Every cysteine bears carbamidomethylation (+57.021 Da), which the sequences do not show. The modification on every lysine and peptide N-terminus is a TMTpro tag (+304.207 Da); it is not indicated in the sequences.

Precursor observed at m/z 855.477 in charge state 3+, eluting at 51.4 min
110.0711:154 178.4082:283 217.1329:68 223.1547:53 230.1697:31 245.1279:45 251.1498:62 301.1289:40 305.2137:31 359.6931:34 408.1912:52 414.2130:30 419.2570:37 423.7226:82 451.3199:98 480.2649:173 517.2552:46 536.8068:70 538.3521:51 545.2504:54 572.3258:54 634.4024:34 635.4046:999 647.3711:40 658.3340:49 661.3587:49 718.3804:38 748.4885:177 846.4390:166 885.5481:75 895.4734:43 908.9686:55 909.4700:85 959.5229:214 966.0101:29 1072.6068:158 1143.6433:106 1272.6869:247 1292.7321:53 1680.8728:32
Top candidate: NNQGQLIAEPFYHLPSK
Reliability: 99%
Modified residues: only the fixed ones
Formula: C105[13C]14H184N26[15N]4O32
Explained intensity: 77%
Protein match: Protein polybromo-1 (PBRM1, Q86U86)
Residues: 398-414
Order not fixed by the main ion series: N2-Q3, P10-Y12
Explained peaks:
110.0711  H immonium
217.1329  internal PF-CO
223.1547  internal HL-CO
245.1279  internal PF
251.1498  internal HL
301.1289  internal YH
305.2137  intact tag
408.1912  internal PFY
414.2130  internal YHL
419.2570  b1+
451.3199  y1+
538.3521  y2+
545.2504  internal PFYH
635.4046  y3+
658.3340  internal PFYHL
661.3587  b3+
718.3804  b4+
748.4885  y4+
846.4390  b5+
885.5481  y5+
908.9686  b13++
909.4700  b13++ isotope
959.5229  b6+
1072.6068  b7+
1143.6433  b8+
1272.6869  b9+
1292.7321  y8+

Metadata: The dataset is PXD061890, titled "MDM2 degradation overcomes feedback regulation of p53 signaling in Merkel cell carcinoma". Origin (species): Homo sapiens. The digest was prepared with trypsin. The instrument in this experiment was Orbitrap Fusion Lumos; ions were fragmented by HCD.